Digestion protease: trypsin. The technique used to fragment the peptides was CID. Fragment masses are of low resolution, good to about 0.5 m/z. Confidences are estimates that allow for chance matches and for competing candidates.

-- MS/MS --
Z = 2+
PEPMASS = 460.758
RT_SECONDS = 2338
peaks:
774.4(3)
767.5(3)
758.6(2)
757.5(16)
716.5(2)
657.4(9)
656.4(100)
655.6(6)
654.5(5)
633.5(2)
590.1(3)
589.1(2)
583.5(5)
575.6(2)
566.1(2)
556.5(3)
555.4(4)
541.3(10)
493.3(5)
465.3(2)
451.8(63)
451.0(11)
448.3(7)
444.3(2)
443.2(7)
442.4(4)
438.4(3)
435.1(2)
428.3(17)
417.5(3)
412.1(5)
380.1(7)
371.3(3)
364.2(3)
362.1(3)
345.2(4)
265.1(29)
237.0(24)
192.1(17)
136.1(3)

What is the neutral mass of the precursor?
919.501 Da, where the mass equals 2 times (m/z − 1.00728).

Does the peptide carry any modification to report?
No modification to report.

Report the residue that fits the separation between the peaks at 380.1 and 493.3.
The residue mass of leucine or isoleucine (L/I) is 113.1, which matches the gap of 113.2.

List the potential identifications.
{"YTDIPALK": 0.99}

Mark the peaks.
237.0: a2, 265.1: b2, 362.1: b3-H2O, 380.1: b3, 428.3: y4, 451.8: precursor-H2O++, 493.3: b4, 541.3: y5, 656.4: y6, 657.4: y6 isotope, 757.5: y7, 758.6: y7 isotope, 774.4: b7

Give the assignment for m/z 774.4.
The identity of the m/z 774.4 peak is b7: the first 7 residues (YTDIPAL), charge 1+.

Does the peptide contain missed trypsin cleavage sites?
No, none.

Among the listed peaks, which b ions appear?
b2, b3, b4 and b7.